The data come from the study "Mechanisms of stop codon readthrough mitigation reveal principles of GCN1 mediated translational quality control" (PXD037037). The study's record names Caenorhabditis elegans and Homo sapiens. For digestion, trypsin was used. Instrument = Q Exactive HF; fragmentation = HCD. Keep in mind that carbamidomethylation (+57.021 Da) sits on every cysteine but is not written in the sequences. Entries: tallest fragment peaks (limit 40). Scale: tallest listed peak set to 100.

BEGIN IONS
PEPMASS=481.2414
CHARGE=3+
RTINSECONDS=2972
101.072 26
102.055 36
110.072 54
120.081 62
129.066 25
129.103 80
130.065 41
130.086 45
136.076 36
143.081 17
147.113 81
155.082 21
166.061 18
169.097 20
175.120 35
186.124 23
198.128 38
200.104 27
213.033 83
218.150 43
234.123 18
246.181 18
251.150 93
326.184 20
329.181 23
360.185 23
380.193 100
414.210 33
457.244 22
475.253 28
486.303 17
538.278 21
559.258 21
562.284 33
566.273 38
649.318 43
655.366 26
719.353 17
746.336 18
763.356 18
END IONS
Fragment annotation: {"380.193": "b3", "251.150": "b2", "147.113": "y1", "129.103": "y1-H2O", "110.072": "imm. H", "130.086": "y1-NH3", "218.150": "y2", "649.318": "y6", "566.273": "b4", "102.055": "imm. E", "562.284": "y5", "475.253": "y4", "200.104": "int QA", "101.072": "imm. Q", "329.181": "y3-NH3", "457.244": "y4-H2O", "538.278": "a4", "746.336": "y7-NH3", "763.356": "y7"}
Match: LHEWLNSSEQAK [very high, 99%]
Molecular formula: C63H96N18O21 | Backbone bonds with an ion: 9 of 11 | Observed mass: 1440.702 Da